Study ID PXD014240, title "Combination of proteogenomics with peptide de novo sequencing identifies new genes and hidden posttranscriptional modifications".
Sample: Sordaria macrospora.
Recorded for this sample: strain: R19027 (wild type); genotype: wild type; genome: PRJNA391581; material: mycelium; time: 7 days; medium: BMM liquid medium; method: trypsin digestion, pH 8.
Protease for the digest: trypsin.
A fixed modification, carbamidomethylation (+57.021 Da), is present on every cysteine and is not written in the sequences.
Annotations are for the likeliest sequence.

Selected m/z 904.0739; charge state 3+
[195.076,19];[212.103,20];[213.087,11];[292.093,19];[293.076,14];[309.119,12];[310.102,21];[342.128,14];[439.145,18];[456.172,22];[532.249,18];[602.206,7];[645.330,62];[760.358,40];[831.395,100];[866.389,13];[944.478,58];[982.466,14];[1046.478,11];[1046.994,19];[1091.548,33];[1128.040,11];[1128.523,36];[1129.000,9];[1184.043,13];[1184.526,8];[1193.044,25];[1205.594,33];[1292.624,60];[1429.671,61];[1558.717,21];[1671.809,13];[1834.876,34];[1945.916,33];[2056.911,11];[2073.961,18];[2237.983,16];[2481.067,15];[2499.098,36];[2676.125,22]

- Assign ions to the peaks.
  831.395	y7
645.330	y5
1429.671	y12
1292.624	y11
944.478	y8
760.358	y6
2499.098	y20
1834.876	y15
1205.594	y10
1091.548	y9
1945.916	y16-NH3
456.172	b4
1558.717	y13
310.102	b3-NH3
212.103	b2
195.076	b2-NH3
532.249	y4
2073.961	y17-H2O
439.145	b4-NH3
342.128	int PDE
1671.809	y14
309.119	b3-H2O
213.087	int PD
602.206	b5-NH3

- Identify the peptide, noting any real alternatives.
  NPDEYEQYLEHSNFLADINNER (almost certain, 99%)

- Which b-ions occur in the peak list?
  b2 and b4.

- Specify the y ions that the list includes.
  y4, y5, y6, y7, y8, y9, y10, y11, y12, y13, y14, y15 and y20.